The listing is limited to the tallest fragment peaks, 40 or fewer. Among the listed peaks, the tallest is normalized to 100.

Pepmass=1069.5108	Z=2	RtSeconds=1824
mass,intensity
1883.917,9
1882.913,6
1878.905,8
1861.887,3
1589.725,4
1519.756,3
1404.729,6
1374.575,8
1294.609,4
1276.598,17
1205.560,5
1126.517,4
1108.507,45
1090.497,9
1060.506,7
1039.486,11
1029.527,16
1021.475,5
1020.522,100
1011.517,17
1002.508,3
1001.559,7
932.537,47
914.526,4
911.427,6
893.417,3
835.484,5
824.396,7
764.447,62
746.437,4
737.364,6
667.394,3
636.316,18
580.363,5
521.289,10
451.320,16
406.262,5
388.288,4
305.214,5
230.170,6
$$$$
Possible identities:
1. [+304.2071]-TDDTSSQS[+79.9663]PAPSEK[+304.2071], very strong
Mods: a TMTpro tag on the N-terminus, phosphorylation on S8 and a TMTpro tag on K14
Formula: C73[13C]14H143N18[15N]4O37P
Theoretical neutral mass: 2137.0073 Da
Precursor error: -0.1 ppm
Cleavages seen: 13 of 13
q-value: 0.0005
Source protein: Ski oncogene (SKI, P12755)
Residues: 336-349
Protein's organism: Homo sapiens
Observed mass: 2137.007 Da
Peaks accounted for:
451.32 → y_1
580.36 → y_2
667.39 → y_3
764.45 → y_4
835.48 → y_5
932.54 → y_6
406.26 → b_1
521.29 → b_2
636.32 → b_3
737.36 → b_4
824.40 → b_5
911.43 → b_6
1039.49 → b_7
1374.58 → b_10
746.44 → y_4-18
914.53 → y_6-18
1001.56 → y_7-98
1404.73 → y_11-98
1519.76 → y_12-98
893.42 → b_6-18
1021.48 → b_7-18
1108.51 → b_8-98
1205.56 → b_9-98
1276.60 → b_10-98
1589.73 → b_13-98
1020.52 → prec-98(2+)
1060.51 → prec-18(2+)
305.21 → whole tag

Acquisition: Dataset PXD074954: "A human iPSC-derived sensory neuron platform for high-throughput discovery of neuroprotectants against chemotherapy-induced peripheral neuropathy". organism=Homo sapiens. Cleaved with trypsin. Acquired on Orbitrap Ascend with HCD.